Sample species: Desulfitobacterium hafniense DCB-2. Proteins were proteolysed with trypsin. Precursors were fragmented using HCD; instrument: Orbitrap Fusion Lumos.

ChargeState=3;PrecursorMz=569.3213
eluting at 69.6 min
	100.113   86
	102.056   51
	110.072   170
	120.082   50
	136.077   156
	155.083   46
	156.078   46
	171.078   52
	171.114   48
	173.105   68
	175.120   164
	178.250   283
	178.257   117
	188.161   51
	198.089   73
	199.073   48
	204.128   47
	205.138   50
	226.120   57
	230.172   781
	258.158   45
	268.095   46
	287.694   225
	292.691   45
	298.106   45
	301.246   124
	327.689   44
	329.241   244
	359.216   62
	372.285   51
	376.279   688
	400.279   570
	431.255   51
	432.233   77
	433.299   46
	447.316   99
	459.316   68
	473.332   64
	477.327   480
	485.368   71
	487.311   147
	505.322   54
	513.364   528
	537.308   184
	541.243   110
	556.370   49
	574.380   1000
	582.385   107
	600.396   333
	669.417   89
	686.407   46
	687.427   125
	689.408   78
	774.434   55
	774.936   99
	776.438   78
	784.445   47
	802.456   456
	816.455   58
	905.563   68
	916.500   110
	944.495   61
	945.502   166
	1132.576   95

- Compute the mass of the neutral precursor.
  1704.942 Da = 3 × (m/z − 1.00728).

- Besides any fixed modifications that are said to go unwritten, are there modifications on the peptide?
  Yes, it bears a TMT 6/10/11-plex tag on the N-terminus and a TMT 6/10/11-plex tag on K12.

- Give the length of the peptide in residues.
  It has 12 residues.

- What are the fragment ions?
  y1 376.279 | y2 477.327 | y3 574.380 | y3++ 287.694 | y4 689.408 | b1 329.241 | b2 400.279 | b3 513.364 | b4 600.396 | b5 687.427 | b6 802.456 | b7 916.500 | b9 1132.576 | y2-H2O 459.316 | y3-H2O 556.370 | b4-H2O 582.385 | b5-H2O 669.417 | b6-H2O 784.445 | a1 301.246 | a2 372.285 | a3 485.368 | whole tag 230.172

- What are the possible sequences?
    (tmt)-VAISSDNTDPTK(tmt) (almost certain, 99%)

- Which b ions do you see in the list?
  b1, b2, b3, b4, b5, b6, b7 and b9.

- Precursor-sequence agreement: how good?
  m/z calculated: 569.3173. Resulting error: +7.1 ppm.

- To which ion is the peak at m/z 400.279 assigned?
  What appears at m/z 400.279 is b2, namely the first 2 residues (VA), charge 1+.

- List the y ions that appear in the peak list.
  y1, y2, y3 and y4.